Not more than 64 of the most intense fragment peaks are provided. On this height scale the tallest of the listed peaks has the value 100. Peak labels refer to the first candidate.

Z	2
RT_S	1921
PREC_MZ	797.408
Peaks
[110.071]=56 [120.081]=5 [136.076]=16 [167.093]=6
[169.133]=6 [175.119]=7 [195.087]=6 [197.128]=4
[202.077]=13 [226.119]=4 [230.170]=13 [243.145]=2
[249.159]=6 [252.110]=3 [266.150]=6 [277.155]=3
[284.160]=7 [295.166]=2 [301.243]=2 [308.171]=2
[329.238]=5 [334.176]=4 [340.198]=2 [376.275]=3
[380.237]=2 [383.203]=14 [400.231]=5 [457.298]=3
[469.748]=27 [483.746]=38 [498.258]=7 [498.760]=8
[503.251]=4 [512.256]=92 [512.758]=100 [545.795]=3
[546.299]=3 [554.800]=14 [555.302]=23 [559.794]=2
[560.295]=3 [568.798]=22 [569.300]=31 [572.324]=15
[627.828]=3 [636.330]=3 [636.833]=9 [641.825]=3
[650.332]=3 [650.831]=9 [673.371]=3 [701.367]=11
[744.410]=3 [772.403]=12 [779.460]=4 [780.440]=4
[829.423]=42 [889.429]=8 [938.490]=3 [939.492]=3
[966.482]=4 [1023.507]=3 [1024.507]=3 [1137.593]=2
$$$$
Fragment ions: y2 +LY 295.166; y6²⁺ 383.203; b1 +[TMT6plex]-V 329.238; b2 +Q 457.298; b3 +D 572.324; b4 +E 701.367; b5 +A 772.403; b6 +G 829.423; b7 +H 966.482; b7²⁺ 483.746; b8 +G 1023.507; b8²⁺ 512.256; b9²⁺ +L 568.798; b10²⁺ +Y 650.332; y2-H2O 277.155; b3-NH3 555.302; b8-H2O²⁺ 503.251; b9-H2O²⁺ 559.794; a1 301.243; a4 673.371; a5 744.410; a7 938.490; internal-GH-CO 167.093; internal-GH 195.087; internal-GHG 252.110; internal-HGL 308.171; internal-GLY 334.176; immonium H 110.071; immonium Y 136.076; tag ion 230.170; b8²⁺+i 512.758; b9-H2O²⁺+i 560.295; b9²⁺+i 569.300; a7+i 939.492; b8+i 1024.507
Plausible peptides:
* [TMT6plex]-VQDEAGHGLYLY (near certain, 99%)
Mods: a TMT 6/10/11-plex tag on the N-terminus | Theoretical neutral mass: 1592.8038 Da | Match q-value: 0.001 | Measured neutral mass: 1592.801 Da | Stretches of unproven order: L11-Y12

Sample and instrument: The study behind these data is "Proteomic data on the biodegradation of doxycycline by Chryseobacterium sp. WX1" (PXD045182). In terms of species, the sample is from Chryseobacterium sp. P567. Experimental condition: strain: WX1; material: cells; time: 24 h; medium: doxycycline degradation medium. Digestion of the proteins employed trypsin. Measured on Orbitrap Exploris 480 (HCD).